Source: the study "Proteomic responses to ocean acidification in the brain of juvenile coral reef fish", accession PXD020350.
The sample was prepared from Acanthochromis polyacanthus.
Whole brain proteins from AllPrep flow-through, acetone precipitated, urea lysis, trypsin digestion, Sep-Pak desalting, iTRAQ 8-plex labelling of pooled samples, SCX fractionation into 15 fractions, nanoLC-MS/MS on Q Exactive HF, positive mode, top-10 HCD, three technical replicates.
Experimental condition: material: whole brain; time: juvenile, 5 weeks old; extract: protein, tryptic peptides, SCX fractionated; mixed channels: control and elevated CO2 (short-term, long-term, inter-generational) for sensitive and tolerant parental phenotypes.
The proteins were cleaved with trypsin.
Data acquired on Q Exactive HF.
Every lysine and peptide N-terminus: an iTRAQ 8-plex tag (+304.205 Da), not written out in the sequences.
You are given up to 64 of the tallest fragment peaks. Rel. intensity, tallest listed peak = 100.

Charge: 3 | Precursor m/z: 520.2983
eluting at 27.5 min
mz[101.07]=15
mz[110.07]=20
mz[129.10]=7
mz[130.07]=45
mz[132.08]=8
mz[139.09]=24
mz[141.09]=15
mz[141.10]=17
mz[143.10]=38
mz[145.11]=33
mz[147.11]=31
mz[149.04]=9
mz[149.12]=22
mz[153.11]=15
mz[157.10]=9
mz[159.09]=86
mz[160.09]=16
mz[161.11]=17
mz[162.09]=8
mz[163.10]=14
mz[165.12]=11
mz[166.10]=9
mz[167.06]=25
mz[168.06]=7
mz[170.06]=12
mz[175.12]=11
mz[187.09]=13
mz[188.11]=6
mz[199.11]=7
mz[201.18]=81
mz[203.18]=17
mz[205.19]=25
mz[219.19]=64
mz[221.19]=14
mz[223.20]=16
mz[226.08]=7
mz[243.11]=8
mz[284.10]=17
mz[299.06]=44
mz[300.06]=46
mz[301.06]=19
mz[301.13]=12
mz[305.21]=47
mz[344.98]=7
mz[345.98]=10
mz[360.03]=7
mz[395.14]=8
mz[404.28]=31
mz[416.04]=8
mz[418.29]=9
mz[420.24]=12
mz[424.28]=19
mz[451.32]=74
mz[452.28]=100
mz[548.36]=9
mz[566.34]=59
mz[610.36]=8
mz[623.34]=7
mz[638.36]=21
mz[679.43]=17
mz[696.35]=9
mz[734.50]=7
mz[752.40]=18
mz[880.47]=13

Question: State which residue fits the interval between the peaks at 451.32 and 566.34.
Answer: Difference 115.02, in line with aspartate (D) (residue mass 115.03).

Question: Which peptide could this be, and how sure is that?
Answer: FWNQLDK
Match probability: 0.99

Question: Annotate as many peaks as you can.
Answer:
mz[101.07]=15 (immonium Q)
mz[110.07]=20 (unknown)
mz[129.10]=7 (unknown)
mz[130.07]=45 (unknown)
mz[132.08]=8 (unknown)
mz[139.09]=24 (unknown)
mz[141.09]=15 (unknown)
mz[141.10]=17 (unknown)
mz[143.10]=38 (unknown)
mz[145.11]=33 (unknown)
mz[147.11]=31 (unknown)
mz[149.04]=9 (unknown)
mz[149.12]=22 (unknown)
mz[153.11]=15 (unknown)
mz[157.10]=9 (unknown)
mz[159.09]=86 (immonium W)
mz[160.09]=16 (unknown)
mz[161.11]=17 (unknown)
mz[162.09]=8 (unknown)
mz[163.10]=14 (unknown)
mz[165.12]=11 (unknown)
mz[166.10]=9 (unknown)
mz[167.06]=25 (unknown)
mz[168.06]=7 (unknown)
mz[170.06]=12 (unknown)
mz[175.12]=11 (unknown)
mz[187.09]=13 (unknown)
mz[188.11]=6 (unknown)
mz[199.11]=7 (unknown)
mz[201.18]=81 (unknown)
mz[203.18]=17 (unknown)
mz[205.19]=25 (unknown)
mz[219.19]=64 (unknown)
mz[221.19]=14 (unknown)
mz[223.20]=16 (unknown)
mz[226.08]=7 (unknown)
mz[243.11]=8 (unknown)
mz[284.10]=17 (unknown)
mz[299.06]=44 (unknown)
mz[300.06]=46 (unknown)
mz[301.06]=19 (unknown)
mz[301.13]=12 (unknown)
mz[305.21]=47 (intact tag)
mz[344.98]=7 (unknown)
mz[345.98]=10 (unknown)
mz[360.03]=7 (unknown)
mz[395.14]=8 (unknown)
mz[404.28]=31 (unknown)
mz[416.04]=8 (unknown)
mz[418.29]=9 (unknown)
mz[420.24]=12 (unknown)
mz[424.28]=19 (a1)
mz[451.32]=74 (y1)
mz[452.28]=100 (b1)
mz[548.36]=9 (unknown)
mz[566.34]=59 (y2)
mz[610.36]=8 (a2)
mz[623.34]=7 (unknown)
mz[638.36]=21 (b2)
mz[679.43]=17 (y3)
mz[696.35]=9 (unknown)
mz[734.50]=7 (unknown)
mz[752.40]=18 (b3)
mz[880.47]=13 (b4)

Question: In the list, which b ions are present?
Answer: b1, b2, b3 and b4.

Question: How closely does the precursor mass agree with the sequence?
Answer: m/z calculated: 520.2994. Resulting error: -2.2 ppm.

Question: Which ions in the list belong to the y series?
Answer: y1, y2 and y3.

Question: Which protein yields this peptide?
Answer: Microtubule-associated protein 6a (A0A3Q1EIN9), residues 15 to 21; it is shared, with other genes numbering 1.